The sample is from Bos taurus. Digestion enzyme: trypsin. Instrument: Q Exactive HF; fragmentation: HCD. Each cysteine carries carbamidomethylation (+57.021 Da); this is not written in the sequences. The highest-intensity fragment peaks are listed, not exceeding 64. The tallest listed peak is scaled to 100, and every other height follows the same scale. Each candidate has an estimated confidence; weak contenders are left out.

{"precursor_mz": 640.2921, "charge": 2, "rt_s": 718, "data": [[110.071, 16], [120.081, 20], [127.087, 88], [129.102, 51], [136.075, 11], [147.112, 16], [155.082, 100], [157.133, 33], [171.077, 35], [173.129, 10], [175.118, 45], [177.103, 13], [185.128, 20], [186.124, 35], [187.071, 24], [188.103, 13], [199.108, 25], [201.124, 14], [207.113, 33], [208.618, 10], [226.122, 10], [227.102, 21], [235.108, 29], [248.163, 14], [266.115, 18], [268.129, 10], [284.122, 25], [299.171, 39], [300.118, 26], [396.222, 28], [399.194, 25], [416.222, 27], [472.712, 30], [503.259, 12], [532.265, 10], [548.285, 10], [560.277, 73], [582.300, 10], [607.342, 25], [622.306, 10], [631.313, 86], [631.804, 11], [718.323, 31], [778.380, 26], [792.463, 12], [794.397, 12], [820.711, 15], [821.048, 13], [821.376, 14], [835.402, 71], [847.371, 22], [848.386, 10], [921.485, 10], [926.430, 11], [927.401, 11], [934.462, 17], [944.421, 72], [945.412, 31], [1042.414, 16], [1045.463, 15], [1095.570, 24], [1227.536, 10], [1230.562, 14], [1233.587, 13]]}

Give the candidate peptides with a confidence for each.
AYTPEGEYGHR [secure]

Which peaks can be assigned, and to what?
110.071 [immonium H]; 136.075 [immonium Y]; 175.118 [y1]; 207.113 [a2]; 235.108 [b2]; 266.115 [internal PEG-H2O]; 284.122 [internal PEG]; 472.712 [y8^2]; 532.265 [y4]; 718.323 [y6]; 847.371 [y7]; 927.401 [y8-NH3]; 944.421 [y8]; 1045.463 [y9]